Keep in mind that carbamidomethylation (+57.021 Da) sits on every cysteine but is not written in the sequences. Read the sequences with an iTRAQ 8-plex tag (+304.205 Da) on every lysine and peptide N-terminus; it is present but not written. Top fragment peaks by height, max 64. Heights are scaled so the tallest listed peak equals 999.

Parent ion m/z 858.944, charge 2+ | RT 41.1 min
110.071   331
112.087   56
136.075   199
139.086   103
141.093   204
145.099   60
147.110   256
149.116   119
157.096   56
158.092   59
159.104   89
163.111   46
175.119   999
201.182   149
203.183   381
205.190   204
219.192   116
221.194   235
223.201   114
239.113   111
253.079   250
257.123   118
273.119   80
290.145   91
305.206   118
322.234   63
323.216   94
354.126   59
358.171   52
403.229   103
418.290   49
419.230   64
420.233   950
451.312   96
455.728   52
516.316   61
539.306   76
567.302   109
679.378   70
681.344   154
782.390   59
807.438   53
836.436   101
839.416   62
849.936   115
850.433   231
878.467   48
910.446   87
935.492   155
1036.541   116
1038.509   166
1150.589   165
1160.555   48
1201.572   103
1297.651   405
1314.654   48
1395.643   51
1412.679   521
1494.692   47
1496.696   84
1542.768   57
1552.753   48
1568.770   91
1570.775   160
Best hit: DFNTGAQYIIDR (99%)
Calculated monoisotopic mass: 1715.8786 Da
Explained intensity: 52%
Backbone bonds with an ion: 11 of 11
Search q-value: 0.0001
From protein: Apple domain-containing protein (C7M84_019268, A0A423SF89)
Protein positions: 254-265
Specificity: one end was not made by the enzyme
Fragment matches:
  175.119 y1
  420.233 b1
  1297.651 y11
  850.433 prec-NH3^2
  136.075 imm(Y)
  1038.509 b7
  1150.589 y10
  935.492 y8
  681.344 b3
  257.123 internal GAQ
  1036.541 y9
  849.936 prec-H2O^2
  567.302 b2
  403.229 y3
  1201.572 b8
  290.145 y2
  910.446 b6
  273.119 y2-NH3
  539.306 a2
  679.378 y5
  839.416 b5
  516.316 y4
  158.092 y1-NH3
  782.390 b4
  1542.768 b11
  112.087 imm(R-NH3)
  807.438 y6
  358.171 internal TGAQ
  878.467 y7
  1314.654 b9

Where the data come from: Sample source (organism): Penaeus vannamei. Conditions of this sample: material: hepatopancreas; treatment: white spot syndrome virus infection; time: 12 h post infection. Digested with trypsin. What were the spectra measured on? Q Exactive HF.